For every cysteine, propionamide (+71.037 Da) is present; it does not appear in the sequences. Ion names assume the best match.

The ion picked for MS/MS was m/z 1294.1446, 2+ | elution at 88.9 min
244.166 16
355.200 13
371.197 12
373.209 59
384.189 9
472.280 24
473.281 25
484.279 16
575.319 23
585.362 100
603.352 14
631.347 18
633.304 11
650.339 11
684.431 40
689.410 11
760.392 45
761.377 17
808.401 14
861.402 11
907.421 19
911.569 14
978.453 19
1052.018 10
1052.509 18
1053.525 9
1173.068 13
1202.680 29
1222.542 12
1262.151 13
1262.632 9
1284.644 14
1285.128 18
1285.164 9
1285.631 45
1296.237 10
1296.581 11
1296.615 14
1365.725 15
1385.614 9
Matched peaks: 244.166 (y2), 355.200 (y3-18), 371.197 (b3), 373.209 (y3), 472.280 (y4), 484.279 (b4), 585.362 (y5), 603.352 (a5), 631.347 (b5), 684.431 (y6), 760.392 (b6), 907.421 (b7), 911.569 (y8), 978.453 (b8), 1052.018 (y17^2), 1202.680 (y10), 1284.644 (prec-18^2), 1285.128 (prec-17^2), 1285.631 (prec-17^2 13C), 1365.725 (y11)
Best match: LEQLFEM[Oxidation]ADQYQYQVVLVEPK at M+1 (0.55); or LEQLFEM[Oxidation]ADQ[Deamidated]YQYQVVLVEPK (0.35)
The extra dalton could be deamidation or an isotope peak.

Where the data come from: The specimen is from Homo sapiens. Experimental condition: material: cerebral cortex; clinical group: chronic traumatic encephalopathy; extract: sarkosyl-insoluble fraction. Digestion enzyme: trypsin. Instrument used: timsTOF Pro.